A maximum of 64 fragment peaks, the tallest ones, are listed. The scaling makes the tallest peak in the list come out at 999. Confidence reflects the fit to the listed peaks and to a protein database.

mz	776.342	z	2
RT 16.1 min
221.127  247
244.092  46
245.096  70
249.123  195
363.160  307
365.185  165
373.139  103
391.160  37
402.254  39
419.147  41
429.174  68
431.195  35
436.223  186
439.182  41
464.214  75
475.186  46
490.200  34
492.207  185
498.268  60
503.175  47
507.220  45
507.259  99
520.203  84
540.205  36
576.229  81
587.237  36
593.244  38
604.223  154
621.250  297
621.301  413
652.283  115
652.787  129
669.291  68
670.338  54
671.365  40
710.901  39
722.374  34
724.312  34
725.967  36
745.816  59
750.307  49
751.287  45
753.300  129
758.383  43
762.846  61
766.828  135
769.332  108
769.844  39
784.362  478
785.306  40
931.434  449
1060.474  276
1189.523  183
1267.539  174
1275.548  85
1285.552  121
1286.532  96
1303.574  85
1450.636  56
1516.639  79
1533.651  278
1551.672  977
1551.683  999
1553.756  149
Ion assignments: 221.13 (a2); 244.09 (NE internal); 249.12 (b2); 363.16 (b3); 365.19 (y3); 391.16 (FNE internal); 436.22 (y4); 464.21 (a4); 475.19 (b4-NH3); 492.21 (b4); 507.26 (y5); 520.20 (FNEE internal); 604.22 (b5-NH3); 621.25 (b5); 621.30 (y6); 652.28 (y11^2); 652.79 (y11^2 iso1); 750.31 (b6-H2O); 751.29 (b6-NH3); 784.36 (y7); 931.43 (y8); 1060.47 (y9); 1189.52 (y10); 1285.55 (y11-H2O); 1286.53 (y11-NH3); 1303.57 (y11); 1450.64 (y12); 1551.67 (precursor)
Proposed peptides: {"TFNEEFYNAASMK": "99%"}
PTMs: none
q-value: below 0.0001
Residues whose order the peaks leave open: S11-K13

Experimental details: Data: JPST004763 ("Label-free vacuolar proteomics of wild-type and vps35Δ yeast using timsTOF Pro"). Organism(s): Saccharomyces cerevisiae. Sample conditions: strain: BY4741; material: isolated vacuoles; genotype: vps35 deletion; time: stationary phase. Proteolytic enzyme: trypsin. Note that the instrument was timsTOF Pro.